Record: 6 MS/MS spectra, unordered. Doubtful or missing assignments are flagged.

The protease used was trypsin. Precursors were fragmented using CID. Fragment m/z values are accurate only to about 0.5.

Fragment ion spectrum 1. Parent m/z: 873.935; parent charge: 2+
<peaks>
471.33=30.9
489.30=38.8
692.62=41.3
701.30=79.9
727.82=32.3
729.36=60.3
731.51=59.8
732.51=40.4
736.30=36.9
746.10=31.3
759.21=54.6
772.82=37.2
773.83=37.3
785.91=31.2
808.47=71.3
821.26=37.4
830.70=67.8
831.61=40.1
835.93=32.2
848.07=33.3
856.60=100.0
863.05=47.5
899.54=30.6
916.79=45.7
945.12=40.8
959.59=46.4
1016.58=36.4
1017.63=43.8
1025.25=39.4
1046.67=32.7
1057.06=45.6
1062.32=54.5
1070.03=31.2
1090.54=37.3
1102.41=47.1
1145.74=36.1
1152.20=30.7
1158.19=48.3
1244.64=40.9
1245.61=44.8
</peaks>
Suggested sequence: [Acetyl]-PSFDIVSEVDLQEAR (99%)
Fragment matches: 489.30: b(4), 701.30: b(6), 731.51: y(6), 830.70: y(7), 831.61: y(7) M+1, 959.59: y(8), 1016.58: b(9), 1046.67: y(9), 1145.74: y(10), 1244.64: b(11)

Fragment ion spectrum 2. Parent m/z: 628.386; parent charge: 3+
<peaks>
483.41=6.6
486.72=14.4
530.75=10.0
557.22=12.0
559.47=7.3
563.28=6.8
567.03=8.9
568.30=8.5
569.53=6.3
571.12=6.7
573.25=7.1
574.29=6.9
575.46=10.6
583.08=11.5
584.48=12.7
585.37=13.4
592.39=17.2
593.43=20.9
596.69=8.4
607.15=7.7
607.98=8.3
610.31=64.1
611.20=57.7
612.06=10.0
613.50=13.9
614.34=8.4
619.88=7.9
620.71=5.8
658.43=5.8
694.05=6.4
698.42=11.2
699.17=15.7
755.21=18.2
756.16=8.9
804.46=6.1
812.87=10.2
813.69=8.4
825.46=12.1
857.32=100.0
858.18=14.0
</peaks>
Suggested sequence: VAGM[Oxidation]LAVGKEVNLVLLLK (99%)
Fragment matches: 559.47: b(6), 585.37: y(5) or y(10)^2, 593.43: b(12)^2, 613.50: y(11)^2, 658.43: b(7), 755.21: y(14)^2, 812.87: b(16)^2 or y(7), 857.32: y(16)^2

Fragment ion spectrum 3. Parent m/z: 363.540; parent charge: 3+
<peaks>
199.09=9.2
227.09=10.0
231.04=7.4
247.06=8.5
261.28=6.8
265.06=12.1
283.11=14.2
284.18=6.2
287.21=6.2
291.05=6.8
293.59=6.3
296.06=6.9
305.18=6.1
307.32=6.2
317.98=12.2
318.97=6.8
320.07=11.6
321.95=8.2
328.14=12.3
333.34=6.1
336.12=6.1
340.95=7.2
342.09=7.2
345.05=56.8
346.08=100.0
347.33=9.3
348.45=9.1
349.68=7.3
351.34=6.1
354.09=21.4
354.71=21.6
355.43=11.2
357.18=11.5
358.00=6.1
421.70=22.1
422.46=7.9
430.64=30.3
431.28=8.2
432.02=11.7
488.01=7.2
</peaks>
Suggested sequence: QTGGGTTLVVR (40%) / something unlisted (60%)
Fragment matches: 287.21: b(3), 345.05: y(6)^2, 430.64: y(9)^2

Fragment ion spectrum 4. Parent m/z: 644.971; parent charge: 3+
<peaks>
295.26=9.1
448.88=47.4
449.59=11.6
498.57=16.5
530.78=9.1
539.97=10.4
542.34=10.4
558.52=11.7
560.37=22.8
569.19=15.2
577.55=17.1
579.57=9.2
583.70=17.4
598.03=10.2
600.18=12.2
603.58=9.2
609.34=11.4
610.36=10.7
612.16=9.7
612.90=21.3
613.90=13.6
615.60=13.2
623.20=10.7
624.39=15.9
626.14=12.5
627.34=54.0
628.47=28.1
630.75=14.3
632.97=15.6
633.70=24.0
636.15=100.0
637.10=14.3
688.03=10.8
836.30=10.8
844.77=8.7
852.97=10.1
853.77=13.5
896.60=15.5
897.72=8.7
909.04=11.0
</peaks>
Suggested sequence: KMEMEMEQVFEM[Oxidation]KVK (75%) / something unlisted (25%)
Fragment matches: 448.88: y(7)^2, 577.55: y(9)^2, 896.60: y(7), 897.72: y(7) M+1

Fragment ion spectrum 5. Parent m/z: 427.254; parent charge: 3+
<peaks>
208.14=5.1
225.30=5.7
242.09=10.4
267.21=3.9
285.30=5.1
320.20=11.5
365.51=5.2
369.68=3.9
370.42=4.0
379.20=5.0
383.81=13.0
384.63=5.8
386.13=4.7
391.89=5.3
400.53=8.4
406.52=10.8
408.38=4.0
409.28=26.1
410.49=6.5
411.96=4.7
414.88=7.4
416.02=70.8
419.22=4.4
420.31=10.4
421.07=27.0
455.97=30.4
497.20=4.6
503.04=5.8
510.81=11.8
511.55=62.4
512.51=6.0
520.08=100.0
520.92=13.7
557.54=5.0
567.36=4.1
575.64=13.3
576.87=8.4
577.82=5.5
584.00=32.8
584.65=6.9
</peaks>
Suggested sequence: ERVALAKDHLK (60%) / something unlisted (40%)
Fragment matches: 242.09: y(2)-H2O, 285.30: b(5)^2, 510.81: b(9)^2

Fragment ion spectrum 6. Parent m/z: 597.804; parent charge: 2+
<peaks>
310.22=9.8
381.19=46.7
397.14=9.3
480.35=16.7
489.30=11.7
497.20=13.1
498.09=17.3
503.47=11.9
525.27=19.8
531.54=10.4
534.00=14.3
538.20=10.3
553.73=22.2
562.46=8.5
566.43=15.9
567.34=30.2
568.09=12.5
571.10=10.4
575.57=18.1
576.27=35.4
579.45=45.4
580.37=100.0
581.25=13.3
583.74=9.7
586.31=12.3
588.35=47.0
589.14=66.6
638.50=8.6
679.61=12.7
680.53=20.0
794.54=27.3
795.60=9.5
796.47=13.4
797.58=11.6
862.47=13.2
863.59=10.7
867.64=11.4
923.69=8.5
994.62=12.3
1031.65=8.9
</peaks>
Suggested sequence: EAAENSLVAYK (98%)
Fragment matches: 310.22: y(2), 381.19: y(3), 480.35: y(4), 497.20: b(5)-H2O, 498.09: y(9)^2, 589.14: prec-H2O^2, 680.53: y(6), 794.54: y(7), 795.60: y(7) M+1, 796.47: b(8)-H2O, 923.69: y(8), 994.62: y(9), 1031.65: b(10)-NH3